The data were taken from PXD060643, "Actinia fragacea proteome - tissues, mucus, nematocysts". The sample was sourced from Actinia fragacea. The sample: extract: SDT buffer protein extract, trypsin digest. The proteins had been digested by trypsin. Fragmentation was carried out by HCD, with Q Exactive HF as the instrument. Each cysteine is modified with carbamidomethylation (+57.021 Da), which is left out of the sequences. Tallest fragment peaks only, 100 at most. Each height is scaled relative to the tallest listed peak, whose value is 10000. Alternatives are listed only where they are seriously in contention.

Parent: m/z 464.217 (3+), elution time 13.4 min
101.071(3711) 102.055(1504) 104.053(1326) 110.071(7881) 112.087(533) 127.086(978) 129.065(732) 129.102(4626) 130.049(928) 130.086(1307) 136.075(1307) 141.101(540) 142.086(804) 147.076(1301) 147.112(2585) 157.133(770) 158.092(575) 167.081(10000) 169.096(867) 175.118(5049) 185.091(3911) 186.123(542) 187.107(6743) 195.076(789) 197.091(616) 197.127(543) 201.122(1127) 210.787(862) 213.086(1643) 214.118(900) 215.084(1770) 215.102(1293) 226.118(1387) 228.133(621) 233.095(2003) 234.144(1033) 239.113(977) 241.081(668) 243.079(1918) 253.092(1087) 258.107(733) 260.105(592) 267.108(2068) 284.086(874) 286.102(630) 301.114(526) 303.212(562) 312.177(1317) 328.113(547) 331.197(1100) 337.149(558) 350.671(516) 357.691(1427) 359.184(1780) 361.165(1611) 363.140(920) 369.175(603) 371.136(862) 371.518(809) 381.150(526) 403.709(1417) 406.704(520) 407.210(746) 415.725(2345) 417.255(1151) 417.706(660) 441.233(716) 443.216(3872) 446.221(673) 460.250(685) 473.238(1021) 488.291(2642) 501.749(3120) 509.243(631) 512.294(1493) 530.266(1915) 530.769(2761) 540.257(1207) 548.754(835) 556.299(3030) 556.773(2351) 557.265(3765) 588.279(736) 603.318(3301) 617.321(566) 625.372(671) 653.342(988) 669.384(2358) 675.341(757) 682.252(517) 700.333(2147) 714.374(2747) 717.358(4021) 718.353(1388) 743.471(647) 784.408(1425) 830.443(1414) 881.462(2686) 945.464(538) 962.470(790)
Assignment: EMQGDLNDANKR, 99%
PTMs: none
Calculated monoisotopic mass: 1389.6307 Da
Backbone bonds with an ion: 9 of 11
Source protein: Major antigen-like (LOC116302485, A0A6P8ILG1)
Observed mass: 1389.629 Da
Fragment ions: Q immonium at 101.071, a1 at 102.055, M immonium at 104.053, R-NH3 immonium at 112.087, y1-NH3 at 158.092, y1 at 175.118, a2 at 233.095, b2-H2O at 243.079, internal-QGD at 301.114, y2 at 303.212, y6-NH3++ at 350.671, y6++ at 359.184, b3-H2O at 371.136, y7-NH3++ at 407.210, y7++ at 415.725, y3 at 417.255, y8++ at 473.238, y4 at 488.291, y9++ at 501.749, y10-H2O++ at 556.773, y10-NH3++ at 557.265, y5 at 603.318, y6-NH3 at 700.333, y6 at 717.358, y7 at 830.443, y8 at 945.464